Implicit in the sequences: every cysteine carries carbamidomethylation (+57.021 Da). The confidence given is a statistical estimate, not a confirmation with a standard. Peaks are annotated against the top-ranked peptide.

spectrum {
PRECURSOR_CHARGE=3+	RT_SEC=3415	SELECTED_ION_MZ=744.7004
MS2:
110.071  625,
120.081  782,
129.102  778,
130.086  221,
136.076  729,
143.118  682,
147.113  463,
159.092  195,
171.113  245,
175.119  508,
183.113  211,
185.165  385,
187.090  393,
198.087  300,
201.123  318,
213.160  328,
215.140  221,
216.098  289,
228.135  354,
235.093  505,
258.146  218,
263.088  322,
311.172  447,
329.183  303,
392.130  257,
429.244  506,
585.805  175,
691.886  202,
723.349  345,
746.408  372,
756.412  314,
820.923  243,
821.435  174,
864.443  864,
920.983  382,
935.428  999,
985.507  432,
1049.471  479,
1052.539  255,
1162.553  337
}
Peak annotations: y1+ 175.119, a2+ 235.093, b2+ 263.088, b3+ 392.130, y7++ 429.244, y10++ 585.805, y12++ 691.886, y13++ 756.412, y14++ 820.923, y15++ 864.443, y16++ 920.983, y17++ 985.507, y9-NH3+ 1052.539
Candidate sequences:
1. MMELSEEVLTPDGRPIQMR (0.99)
Modifications: none | Calculated monoisotopic mass: 2231.0748 Da | Error: +2.0 ppm | Bonds covered: 9 of 18 | Residues the ladder does not order: V8-L9, T10-D12, G13-M18

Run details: Sample organism: Oryctolagus cuniculus. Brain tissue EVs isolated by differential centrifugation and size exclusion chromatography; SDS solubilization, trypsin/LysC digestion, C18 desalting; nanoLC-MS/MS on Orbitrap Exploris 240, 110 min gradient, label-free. Sample details: material: brain-derived extracellular vesicles. Peptides were produced with trypsin as the protease. Data acquired on Orbitrap Exploris 240.